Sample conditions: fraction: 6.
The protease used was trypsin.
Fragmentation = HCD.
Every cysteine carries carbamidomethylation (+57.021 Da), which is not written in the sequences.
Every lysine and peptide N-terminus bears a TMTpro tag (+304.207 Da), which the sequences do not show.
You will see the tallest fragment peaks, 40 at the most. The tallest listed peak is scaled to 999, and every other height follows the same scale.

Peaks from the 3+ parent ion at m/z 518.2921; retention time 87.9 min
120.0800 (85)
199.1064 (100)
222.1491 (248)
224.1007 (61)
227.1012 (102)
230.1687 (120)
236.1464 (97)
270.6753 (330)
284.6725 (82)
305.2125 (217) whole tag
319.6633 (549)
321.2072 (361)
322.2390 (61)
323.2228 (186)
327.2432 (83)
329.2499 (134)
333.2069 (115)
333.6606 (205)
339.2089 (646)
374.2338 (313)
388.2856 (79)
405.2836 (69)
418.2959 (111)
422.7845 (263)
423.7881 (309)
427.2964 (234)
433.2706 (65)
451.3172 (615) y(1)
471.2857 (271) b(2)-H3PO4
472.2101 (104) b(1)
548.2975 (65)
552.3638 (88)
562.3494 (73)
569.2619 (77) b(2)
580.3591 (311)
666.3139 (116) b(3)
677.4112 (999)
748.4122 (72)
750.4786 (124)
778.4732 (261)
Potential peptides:
- S[+79.9663]PPLEPPK	probable
Calculated monoisotopic mass: 1551.8559 Da; Error: -0.9 ppm; Intensity explained: 17%; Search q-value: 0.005; Order not fixed by the main ion series: L4-P7